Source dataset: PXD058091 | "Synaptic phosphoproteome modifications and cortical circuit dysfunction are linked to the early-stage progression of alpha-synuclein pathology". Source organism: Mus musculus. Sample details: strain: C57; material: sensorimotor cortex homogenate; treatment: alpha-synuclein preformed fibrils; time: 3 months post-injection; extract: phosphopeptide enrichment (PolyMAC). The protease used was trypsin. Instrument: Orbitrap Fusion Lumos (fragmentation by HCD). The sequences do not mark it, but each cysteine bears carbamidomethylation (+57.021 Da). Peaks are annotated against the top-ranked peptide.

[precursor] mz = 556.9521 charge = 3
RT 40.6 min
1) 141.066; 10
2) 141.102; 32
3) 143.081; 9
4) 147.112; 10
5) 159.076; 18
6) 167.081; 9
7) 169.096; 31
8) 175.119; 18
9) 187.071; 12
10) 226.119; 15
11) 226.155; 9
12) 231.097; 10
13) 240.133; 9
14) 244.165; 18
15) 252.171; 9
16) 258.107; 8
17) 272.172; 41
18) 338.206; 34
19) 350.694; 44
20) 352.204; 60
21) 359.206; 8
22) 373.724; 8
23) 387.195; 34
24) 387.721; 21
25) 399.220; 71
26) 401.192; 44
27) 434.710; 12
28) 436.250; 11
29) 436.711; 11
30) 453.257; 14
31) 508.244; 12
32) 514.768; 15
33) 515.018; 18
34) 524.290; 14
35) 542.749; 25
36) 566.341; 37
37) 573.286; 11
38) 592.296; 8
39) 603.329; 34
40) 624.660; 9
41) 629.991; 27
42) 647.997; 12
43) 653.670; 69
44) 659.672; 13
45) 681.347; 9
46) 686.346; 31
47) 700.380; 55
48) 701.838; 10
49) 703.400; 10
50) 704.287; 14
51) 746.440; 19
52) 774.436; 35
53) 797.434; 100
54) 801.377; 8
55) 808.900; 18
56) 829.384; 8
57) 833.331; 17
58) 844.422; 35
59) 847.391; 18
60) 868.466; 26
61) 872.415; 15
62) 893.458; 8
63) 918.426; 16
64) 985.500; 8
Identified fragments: [(141.102, "int. AP-CO"), (169.096, "int. AP"), (175.119, "y1"), (350.694, "y6^2"), (352.204, "b6-H3PO4^2"), (387.721, "b7-H3PO4^2"), (399.220, "y7^2"), (401.192, "b6^2"), (436.250, "b8-H3PO4^2"), (436.711, "b7^2"), (453.257, "b4-H3PO4"), (524.290, "parent-H3PO4^3"), (566.341, "b5-H3PO4"), (573.286, "b10-H2O^2"), (603.329, "y5"), (700.380, "y6"), (703.400, "b6-H3PO4"), (774.436, "b7-H3PO4"), (797.434, "y7"), (801.377, "b6"), (844.422, "a7"), (868.466, "y8"), (872.415, "b7")]
Assignment: RVQS[+79.9663]LHAPPPSMIR [99%]
Modified residues: phosphorylation on S4
Chemical formula: C69H118N23O21PS
Theoretical neutral mass: 1667.8331 Da
Precursor error: +0.8 ppm
Matched intensity: 52%
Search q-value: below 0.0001
Organism: Mus musculus
Order taken from the database: R1-H6, P10-I13